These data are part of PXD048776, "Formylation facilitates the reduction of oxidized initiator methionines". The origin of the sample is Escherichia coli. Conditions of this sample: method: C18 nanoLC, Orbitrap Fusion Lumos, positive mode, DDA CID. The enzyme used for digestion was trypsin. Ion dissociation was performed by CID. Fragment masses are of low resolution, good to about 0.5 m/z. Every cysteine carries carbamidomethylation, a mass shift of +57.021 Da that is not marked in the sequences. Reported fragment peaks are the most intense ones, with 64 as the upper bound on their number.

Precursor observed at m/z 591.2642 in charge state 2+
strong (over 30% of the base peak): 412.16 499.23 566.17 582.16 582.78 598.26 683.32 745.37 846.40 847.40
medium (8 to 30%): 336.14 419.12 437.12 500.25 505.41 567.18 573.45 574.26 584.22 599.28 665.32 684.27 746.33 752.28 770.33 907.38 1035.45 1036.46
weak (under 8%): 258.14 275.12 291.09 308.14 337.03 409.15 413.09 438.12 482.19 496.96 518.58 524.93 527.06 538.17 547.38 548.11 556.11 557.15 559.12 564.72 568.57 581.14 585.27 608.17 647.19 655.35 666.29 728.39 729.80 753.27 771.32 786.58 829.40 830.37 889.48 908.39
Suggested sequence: DGYTFVSHQQ
Match confidence: firm
PTMs: none
Elemental formula: C52H72N14O18
Monoisotopic mass: 1180.5149 Da
Bonds covered: 8 of 9
Source protein: Isocitrate lyase (aceA, P0A9G6)
Neutral mass: 1180.514 Da
Peak identities: y2 275.12, y3 412.16, y4 499.23, y5 598.26, y6 745.37, y7 846.40, y8^2 505.41, b3 336.14, b4 437.12, b5 584.22, b6 683.32, b7 770.33, b8 907.38, b9 1035.45, y2-NH3 258.14, y4-NH3 482.19, y6-NH3 728.39, y7-NH3 829.40, b4-H2O 419.12, b5-H2O 566.17, b6-H2O 665.32, b7-H2O 752.28, a3 308.14, a4 409.15, a6 655.35, parent-H2O^2 582.16, y3+i 413.09, b4+i 438.12, y4+i 500.25, b5-H2O+i 567.18, b5+i 585.27, y5+i 599.28, b6-H2O+i 666.29, b6+i 684.27, y6+i 746.33, b7-H2O+i 753.27, b7+i 771.32, y7-NH3+i 830.37, y7+i 847.40, b8+i 908.39, b9+i 1036.46